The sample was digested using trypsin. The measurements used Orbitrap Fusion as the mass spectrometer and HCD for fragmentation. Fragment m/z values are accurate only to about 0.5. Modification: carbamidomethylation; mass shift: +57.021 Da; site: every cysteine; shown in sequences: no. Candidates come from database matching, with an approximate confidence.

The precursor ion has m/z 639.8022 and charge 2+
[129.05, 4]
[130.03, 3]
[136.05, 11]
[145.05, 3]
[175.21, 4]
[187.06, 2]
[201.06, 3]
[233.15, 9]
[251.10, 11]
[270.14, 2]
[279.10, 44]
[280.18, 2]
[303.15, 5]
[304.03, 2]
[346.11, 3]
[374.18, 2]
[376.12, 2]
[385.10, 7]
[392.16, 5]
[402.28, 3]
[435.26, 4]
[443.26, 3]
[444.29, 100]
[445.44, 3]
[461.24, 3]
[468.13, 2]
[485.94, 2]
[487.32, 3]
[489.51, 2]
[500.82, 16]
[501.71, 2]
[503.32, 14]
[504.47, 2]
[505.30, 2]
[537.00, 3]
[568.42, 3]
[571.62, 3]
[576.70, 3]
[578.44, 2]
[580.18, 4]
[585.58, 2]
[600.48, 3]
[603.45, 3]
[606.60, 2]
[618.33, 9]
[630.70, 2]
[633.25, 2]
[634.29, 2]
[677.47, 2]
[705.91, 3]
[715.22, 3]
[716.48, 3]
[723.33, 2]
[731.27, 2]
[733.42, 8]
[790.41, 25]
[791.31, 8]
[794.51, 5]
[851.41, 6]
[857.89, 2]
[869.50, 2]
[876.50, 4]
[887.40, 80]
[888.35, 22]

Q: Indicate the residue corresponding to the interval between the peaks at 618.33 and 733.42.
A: That is a gap of 115.09, so it matches aspartate (D) (residue mass 115.03).

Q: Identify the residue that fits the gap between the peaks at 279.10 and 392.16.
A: Gap of 113.06 observed, consistent with residue mass 113.08 for leucine or isoleucine (L/I).

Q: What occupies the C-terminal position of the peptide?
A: Arginine (R).

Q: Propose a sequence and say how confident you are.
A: YDLPGDDTVGAR - 0.99

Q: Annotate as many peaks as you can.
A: y1 (175.21), a2 (251.10), b2 (279.10), y3 (303.15), b3-H2O (374.18), b3 (392.16), y4 (402.28), y9^2 (444.29), a4 (461.24), y10^2 (500.82), y5 (503.32), y5 13C (504.47), y6 (618.33), a6 (633.25), y7 (733.42), y8 (790.41), y8 13C (791.31), y9-H2O (869.50), y9 (887.40), y9 13C (888.35)

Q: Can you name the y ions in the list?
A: y1, y3, y4, y5, y6, y7, y8, y9 and y10.